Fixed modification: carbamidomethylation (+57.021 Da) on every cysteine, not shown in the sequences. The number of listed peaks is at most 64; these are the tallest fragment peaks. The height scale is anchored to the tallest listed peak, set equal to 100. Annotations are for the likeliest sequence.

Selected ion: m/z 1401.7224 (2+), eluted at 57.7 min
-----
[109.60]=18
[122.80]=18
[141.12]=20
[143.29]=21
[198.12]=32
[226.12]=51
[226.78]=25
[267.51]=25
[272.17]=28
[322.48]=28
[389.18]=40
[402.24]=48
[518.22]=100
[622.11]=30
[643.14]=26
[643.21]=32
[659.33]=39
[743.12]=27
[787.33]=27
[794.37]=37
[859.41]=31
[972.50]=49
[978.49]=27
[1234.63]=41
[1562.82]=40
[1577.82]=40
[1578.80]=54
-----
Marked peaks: [(402.24, "y4"), (659.33, "y6 +EQ"), (859.41, "y8 +AE"), (972.50, "y9 +I"), (1234.63, "y11 +YV"), (978.49, "b8"), (389.18, "int. PQY"), (518.22, "int. PQYE"), (794.37, "int. PQYELY")]
ID: LAPQYELYYVTNLYVIAEEQPASK
Reliability: 90%
Modifications: none | Molecular formula: C131H196N28O40 | Precursor error: +5.0 ppm | Bonds covered: 6 of 23 | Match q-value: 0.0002

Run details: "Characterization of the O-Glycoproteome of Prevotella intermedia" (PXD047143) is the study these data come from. Taxon: Prevotella intermedia ATCC 25611 = DSM 20706. Sample conditions: strain: ATCC 25611. Cleavage enzyme: trypsin. Data acquired on Orbitrap Fusion Lumos.